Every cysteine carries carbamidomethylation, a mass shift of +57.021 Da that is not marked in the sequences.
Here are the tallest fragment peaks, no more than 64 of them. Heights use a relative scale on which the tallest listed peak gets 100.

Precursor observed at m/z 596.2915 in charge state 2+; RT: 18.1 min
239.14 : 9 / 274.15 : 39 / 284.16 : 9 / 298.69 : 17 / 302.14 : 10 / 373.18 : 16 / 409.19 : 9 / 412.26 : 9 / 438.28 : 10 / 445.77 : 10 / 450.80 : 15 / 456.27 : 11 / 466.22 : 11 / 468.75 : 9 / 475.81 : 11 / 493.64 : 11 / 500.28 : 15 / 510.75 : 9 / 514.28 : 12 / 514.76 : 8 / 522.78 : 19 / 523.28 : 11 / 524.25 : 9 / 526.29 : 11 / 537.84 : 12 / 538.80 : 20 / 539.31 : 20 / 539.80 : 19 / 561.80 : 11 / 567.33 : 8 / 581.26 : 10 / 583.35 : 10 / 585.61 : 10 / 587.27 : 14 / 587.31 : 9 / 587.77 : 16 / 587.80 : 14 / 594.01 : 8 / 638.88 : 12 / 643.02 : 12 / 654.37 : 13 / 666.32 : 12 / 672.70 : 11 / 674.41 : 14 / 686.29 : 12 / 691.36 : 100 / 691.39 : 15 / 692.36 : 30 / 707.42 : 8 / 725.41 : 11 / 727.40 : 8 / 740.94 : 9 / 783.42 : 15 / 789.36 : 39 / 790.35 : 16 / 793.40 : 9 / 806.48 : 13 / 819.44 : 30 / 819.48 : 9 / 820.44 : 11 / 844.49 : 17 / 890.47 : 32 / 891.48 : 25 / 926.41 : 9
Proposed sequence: DWAKPKGEGGF
Confidence in the match: very high
Formula: C55H78N14O16 | Calculated mass: 1190.5720 Da | Precursor mass error: -3.0 ppm | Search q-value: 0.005 | From protein: Nucleolin (NCL, P19338) | Protein positions: 643-653 | Organism: Homo sapiens | Measured neutral mass: 1190.568 Da
Matched peaks: 691.36 = y7, 274.15 = a2, 890.47 = y9, 819.44 = y8, 538.80 = y10++, 373.18 = b3, 783.42 = b7, 587.27 = parent-H2O++, 466.22 = y5, 581.26 = b5-NH3, 302.14 = b2, 445.77 = y9++, 284.16 = b2-H2O, 409.19 = y4

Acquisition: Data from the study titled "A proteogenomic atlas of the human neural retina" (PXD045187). Sample organism: Homo sapiens. Sample details: material: neural retina; clinical group: healthy (no visual impairment). Proteolysis was carried out with chymotrypsin. The mass spectrometer used for acquisition was timsTOF Pro 2. MS2 resolution: low (0.5 m/z tolerance).